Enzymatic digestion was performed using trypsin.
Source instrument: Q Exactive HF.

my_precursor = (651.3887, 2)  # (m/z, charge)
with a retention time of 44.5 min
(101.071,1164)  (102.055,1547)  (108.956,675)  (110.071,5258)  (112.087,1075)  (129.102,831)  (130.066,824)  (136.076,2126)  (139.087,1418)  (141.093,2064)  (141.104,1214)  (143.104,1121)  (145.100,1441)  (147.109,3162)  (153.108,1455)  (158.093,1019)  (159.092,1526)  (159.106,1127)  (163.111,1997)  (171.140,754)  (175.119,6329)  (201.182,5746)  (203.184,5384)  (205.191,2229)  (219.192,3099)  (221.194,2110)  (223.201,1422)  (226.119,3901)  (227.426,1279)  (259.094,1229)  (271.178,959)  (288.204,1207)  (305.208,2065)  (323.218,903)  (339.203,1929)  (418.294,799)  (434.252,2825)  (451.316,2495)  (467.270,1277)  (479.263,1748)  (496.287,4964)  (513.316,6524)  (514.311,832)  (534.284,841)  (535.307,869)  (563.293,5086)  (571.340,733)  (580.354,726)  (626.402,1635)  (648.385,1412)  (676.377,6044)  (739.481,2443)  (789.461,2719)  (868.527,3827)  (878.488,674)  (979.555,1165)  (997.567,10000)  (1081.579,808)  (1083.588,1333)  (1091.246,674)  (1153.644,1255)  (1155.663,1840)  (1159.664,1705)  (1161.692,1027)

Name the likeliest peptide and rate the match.
(+304.21)-EELIPQLR [confident]

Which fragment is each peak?
101.071 = immonium Q; 102.055 = immonium E; 112.087 = immonium R-17; 158.093 = y1-17; 175.119 = y1; 226.119 = PQ internal; 271.178 = y2-17; 288.204 = y2; 339.203 = IPQ internal; 434.252 = b1; 496.287 = y4-17; 513.316 = y4; 535.307 = a2; 563.293 = b2; 626.402 = y5; 648.385 = a3; 676.377 = b3; 739.481 = y6; 789.461 = b4; 868.527 = y7; 997.567 = b6-17

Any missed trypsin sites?
Zero missed sites.